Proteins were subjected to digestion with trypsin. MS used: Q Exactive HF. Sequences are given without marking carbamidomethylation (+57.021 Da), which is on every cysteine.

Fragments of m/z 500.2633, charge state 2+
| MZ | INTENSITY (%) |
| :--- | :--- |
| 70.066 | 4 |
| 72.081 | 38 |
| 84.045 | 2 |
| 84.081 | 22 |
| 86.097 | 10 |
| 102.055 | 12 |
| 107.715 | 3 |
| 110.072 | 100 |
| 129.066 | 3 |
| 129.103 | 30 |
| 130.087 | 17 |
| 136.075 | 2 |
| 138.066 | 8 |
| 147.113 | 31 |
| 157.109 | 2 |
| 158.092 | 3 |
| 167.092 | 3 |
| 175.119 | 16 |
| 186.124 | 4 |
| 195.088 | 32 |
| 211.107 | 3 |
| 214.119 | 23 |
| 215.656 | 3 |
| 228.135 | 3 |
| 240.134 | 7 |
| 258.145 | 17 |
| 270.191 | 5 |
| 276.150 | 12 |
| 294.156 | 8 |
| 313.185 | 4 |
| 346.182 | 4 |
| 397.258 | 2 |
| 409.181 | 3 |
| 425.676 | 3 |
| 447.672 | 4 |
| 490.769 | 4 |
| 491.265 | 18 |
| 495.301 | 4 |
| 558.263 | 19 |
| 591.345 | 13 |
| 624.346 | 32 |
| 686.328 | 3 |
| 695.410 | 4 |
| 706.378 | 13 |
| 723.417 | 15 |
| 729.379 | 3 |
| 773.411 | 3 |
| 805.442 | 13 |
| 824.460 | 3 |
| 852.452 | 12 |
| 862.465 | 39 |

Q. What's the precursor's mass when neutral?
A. The m/z less the proton mass (1.00728), all multiplied by 2, is 998.512 Da.

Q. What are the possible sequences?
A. HGVDTTTIR (99%)

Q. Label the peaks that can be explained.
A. Imm-H (110.072) | y8 (862.465) | Imm-V (72.081) | b2 (195.088) | precursor-H2O^2 (491.265) | y1 (175.119) | y6 (706.378) | y5 (591.345) | y7 (805.442) | Imm-L/I (86.097) | b3 (294.156) | y2-H2O (270.191) | b4 (409.181) | y1-NH3 (158.092) | a2 (167.092) | y1-H2O (157.109)

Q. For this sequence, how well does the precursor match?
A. m/z calculated: 500.2645. Resulting error: -2.5 ppm.

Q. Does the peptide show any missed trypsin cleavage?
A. The peptide contains none.

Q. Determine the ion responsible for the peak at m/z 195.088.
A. Identity of m/z 195.088: b2 - the first 2 residues (HG), charge 1+.

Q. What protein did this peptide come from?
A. Adenosine kinase (adoK, Q0RFH7), residues 91 to 99.